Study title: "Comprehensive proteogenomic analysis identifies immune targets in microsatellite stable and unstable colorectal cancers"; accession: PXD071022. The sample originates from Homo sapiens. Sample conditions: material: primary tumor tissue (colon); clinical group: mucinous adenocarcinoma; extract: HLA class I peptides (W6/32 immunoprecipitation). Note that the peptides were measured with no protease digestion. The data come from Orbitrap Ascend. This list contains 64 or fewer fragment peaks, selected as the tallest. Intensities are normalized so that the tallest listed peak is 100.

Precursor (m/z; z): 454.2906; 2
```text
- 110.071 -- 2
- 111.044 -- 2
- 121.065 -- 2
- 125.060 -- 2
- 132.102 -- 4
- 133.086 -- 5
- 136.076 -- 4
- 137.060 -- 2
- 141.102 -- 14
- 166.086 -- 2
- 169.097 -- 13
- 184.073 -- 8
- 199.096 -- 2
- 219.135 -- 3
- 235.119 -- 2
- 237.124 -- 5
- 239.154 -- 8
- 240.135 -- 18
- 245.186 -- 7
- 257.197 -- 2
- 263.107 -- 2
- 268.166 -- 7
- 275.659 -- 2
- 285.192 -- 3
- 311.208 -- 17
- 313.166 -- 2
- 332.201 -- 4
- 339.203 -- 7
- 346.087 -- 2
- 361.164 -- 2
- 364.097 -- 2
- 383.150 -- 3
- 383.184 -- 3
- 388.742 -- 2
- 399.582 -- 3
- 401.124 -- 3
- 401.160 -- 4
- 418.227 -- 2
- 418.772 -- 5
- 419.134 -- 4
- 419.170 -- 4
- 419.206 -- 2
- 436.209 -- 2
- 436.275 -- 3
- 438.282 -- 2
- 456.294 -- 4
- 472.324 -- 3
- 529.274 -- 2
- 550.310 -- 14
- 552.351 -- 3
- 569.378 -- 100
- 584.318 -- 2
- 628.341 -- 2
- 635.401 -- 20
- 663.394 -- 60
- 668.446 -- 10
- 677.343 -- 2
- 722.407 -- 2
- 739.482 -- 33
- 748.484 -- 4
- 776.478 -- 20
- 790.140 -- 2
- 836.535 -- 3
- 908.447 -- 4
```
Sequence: APAVPALRL
Estimated probability: 0.80
Runners-up: APAVPARLL 0.15
These differ by one swap of neighbours.
Identified fragments, taking the likeliest candidate:
- 132.10: y1
- 472.32: y4
- 569.38: y5
- 285.19: y5²⁺
- 668.45: y6
- 739.48: y7
- 836.54: y8
- 418.77: y8²⁺
- 169.10: b2
- 240.14: b3
- 339.20: b4
- 776.48: b8
- 388.74: b8²⁺
- 552.35: y5-NH3
- 141.10: a2
- 311.21: a4
- 748.48: a8
- 268.17: internal PAV
- 438.28: internal PALR